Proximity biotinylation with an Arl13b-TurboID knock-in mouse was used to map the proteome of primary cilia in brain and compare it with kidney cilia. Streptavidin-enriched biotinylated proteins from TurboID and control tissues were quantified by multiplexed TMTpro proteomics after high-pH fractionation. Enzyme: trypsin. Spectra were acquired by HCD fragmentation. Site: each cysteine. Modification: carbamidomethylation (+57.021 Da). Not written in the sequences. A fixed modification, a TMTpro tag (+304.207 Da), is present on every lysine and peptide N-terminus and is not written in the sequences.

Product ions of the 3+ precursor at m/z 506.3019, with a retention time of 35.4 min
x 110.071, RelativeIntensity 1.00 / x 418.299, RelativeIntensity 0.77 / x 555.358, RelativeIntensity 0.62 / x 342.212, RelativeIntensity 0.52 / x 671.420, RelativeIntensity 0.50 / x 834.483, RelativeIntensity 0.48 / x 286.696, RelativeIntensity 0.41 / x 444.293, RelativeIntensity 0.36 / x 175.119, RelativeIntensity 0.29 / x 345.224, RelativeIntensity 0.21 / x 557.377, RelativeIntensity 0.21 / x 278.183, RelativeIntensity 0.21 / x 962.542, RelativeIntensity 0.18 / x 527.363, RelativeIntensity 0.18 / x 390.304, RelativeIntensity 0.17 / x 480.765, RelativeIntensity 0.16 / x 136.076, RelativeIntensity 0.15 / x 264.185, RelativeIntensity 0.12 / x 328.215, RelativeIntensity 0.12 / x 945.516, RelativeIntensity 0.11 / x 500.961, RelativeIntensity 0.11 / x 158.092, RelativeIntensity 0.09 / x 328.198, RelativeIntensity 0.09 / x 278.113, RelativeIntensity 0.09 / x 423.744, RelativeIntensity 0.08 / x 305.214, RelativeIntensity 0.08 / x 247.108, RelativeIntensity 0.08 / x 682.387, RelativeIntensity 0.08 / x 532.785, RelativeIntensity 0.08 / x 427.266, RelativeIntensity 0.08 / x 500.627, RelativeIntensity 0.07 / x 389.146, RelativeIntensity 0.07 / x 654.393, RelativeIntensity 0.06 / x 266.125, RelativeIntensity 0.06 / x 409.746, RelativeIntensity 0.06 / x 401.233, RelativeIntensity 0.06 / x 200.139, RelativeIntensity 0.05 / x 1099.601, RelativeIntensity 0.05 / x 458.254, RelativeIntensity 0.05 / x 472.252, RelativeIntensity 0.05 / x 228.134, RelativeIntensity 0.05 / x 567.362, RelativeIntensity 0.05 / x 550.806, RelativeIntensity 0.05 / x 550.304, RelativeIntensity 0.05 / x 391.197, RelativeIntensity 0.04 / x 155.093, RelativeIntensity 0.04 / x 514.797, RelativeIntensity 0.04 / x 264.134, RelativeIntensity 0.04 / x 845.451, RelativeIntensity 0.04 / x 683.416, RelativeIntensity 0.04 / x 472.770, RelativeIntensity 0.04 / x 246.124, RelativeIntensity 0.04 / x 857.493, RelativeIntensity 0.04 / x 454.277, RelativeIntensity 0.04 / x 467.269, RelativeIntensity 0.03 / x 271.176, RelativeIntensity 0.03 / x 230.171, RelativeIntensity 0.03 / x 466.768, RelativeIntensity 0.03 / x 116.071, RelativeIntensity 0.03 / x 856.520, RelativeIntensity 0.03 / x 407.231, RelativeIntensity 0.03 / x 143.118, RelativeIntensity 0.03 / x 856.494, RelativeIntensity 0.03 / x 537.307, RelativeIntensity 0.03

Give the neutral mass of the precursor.
(m/z − 1.00728) × 3 = 1515.884 Da.

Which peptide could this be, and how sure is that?
LHQYNIVGLR [99%]

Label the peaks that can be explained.
imm. H 110.071
imm. Y 136.076
y1-NH3 158.092
y1 175.119
int. NI-CO 200.139
int. NI 228.134
int. HQ 266.125
y2-NH3 271.176
int. YN 278.113
b2^2 278.183
cleaved tag 305.214
y3-NH3 328.198
b3^2 342.212
y3 345.224
a1 390.304
int. YNI 391.197
b1 418.299
b4^2 423.744
y4-NH3 427.266
y4 444.293
b5-NH3^2 472.252
b5^2 480.765
prec-NH3^3 500.627
prec-NH3^3 isotope 500.961
a2 527.363
b6^2 537.307
y9^2 550.304
y9^2 isotope 550.806
b2 555.358
y5 557.377
y6-NH3 654.393
y6 671.420
b3 683.416
y7 834.483
y8-NH3 945.516
y8 962.542
y9 1099.601

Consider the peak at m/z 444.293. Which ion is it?
mz=444.293; ion=y4; description=the last 4 residues (VGLR), charge 1+

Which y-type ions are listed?
y1, y3, y4, y5, y6, y7, y8 and y9.